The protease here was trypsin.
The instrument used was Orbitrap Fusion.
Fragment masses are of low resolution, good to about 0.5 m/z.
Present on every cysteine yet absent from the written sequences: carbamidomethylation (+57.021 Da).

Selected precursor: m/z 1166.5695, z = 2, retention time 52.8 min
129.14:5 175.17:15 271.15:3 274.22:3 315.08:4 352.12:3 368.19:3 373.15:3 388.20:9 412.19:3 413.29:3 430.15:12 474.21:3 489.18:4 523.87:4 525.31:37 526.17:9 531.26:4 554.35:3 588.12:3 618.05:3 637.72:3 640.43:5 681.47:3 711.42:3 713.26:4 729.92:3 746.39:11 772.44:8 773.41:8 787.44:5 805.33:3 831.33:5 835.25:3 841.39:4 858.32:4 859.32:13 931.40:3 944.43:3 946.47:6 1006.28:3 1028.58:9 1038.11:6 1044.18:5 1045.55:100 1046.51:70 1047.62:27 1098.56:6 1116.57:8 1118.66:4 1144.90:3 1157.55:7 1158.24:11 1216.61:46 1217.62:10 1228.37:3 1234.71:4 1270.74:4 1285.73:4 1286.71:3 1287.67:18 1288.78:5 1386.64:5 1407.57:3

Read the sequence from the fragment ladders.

Converting the precursor at m/z 1166.5695 (2+) to neutral mass gives 2331.124 Da.

From the C-terminus, the y series, with water plus one proton (19.018) as its origin:
y1 175.17: +156.15 = R
y? 388.20: +213.03 = a gap that fits G + R, or N + V (order open)
y? 525.31: +137.11 = H
y? 640.43: +115.12 = D
y? 787.44: +147.01 = F
y? 858.32: +70.88 = A
y? 1216.61: +358.29 = a stretch that the mass alone does not identify
y? 1287.67: +71.06 = A
y? 1386.64: +98.97 = V
From the final y ion to the whole peptide (MH+): 945.49 = a stretch that the mass alone does not identify

b series, reading in from the N-terminus, initial value a proton (1.007):
b? 315.08: +314.07 = a gap that fits K/Q + W (order open)
b? 430.15: +115.07 = D
b? 531.26: +101.11 = T
b? 746.39: +215.13 = a gap that fits K/Q + S, or N + T (order open)
b? 859.32: +112.93 = L/I
b? 946.47: +87.15 = S
b? 1045.55: +99.08 = V
b? 1116.57: +71.02 = A

Sequence with mass gaps: (314.07 Da)DT(215.13 Da)LSVA(358.29 Da)AFDH(213.03 Da)R. Any L could be I.

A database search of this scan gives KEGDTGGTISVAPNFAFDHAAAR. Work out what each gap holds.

Gap 314.07 -> KEG (314.159)
Gap 215.13 -> GGT (215.091)
Gap 358.29 -> PNF (358.164)
Gap 213.03 -> AAA (213.111)
The peptide's calculated mass is 2331.124 Da.

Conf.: high, 99%
Peak assignments:
175.17  y1
315.08  b3
388.20  y4
412.19  b4-H2O
413.29  b4-NH3
430.15  b4
525.31  y5
526.17  y5 13C
531.26  b5
640.43  y6
746.39  b8
787.44  y7
858.32  y8
859.32  b9
946.47  b10
1028.58  b11-NH3
1038.11  y21++
1045.55  b11
1046.51  b11 13C
1098.56  b12-H2O
1116.57  b12
1157.55  precursor-H2O++
1216.61  y11
1217.62  y11 13C
1287.67  y12
1288.78  y12 13C
1386.64  y13